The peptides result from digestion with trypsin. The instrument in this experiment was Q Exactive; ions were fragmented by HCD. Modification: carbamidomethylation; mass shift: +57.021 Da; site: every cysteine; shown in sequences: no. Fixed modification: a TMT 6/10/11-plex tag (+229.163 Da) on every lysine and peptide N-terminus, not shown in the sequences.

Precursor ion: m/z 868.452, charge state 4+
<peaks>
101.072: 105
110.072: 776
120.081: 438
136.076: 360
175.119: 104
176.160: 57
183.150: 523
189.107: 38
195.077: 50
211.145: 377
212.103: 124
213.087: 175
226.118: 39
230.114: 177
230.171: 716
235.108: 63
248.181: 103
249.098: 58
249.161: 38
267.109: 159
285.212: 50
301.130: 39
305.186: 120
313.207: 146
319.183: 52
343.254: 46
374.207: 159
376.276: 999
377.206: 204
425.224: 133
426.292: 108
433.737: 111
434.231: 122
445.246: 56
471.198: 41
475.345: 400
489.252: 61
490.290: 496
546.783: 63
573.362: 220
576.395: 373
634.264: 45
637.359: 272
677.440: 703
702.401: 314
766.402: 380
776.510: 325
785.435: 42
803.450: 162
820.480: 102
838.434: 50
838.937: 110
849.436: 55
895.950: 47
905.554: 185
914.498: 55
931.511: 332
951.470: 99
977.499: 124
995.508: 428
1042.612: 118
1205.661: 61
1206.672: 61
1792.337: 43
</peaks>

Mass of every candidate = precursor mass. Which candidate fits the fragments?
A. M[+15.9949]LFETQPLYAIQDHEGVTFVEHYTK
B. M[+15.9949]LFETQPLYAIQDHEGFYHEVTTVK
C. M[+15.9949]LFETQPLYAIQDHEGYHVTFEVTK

Which one? B, M[+15.9949]LFETQPLYAIQDHEGFYHEVTTVK. Matched b and y ions: 9 for A, 14 for B and 10 for C.

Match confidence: 99%
Interpreted peaks: [(101.072, "immonium Q"), (110.072, "immonium H"), (120.081, "immonium F"), (136.076, "immonium Y"), (183.150, "int PL-CO"), (211.145, "int PL"), (212.103, "int TQ-H2O"), (226.118, "int QP"), (230.114, "int TQ"), (230.171, "intact tag"), (235.108, "int YA"), (249.098, "int HE-H2O"), (267.109, "int HE"), (301.130, "int YH"), (374.207, "int PLY"), (376.276, "y1"), (377.206, "b1"), (426.292, "b2-CH4SO"), (445.246, "int PLYA"), (471.198, "int HEGF"), (475.345, "y2"), (490.290, "b2"), (573.362, "b3-CH4SO"), (576.395, "y3"), (637.359, "b3"), (677.440, "y4"), (702.401, "b4-CH4SO"), (766.402, "b4"), (776.510, "y5"), (803.450, "b5-CH4SO"), (838.434, "y12++"), (849.436, "b5-H2O"), (895.950, "y13++"), (905.554, "y6"), (931.511, "b6-CH4SO"), (951.470, "y14-NH3++"), (977.499, "b6-H2O"), (995.508, "b6"), (1042.612, "y7")]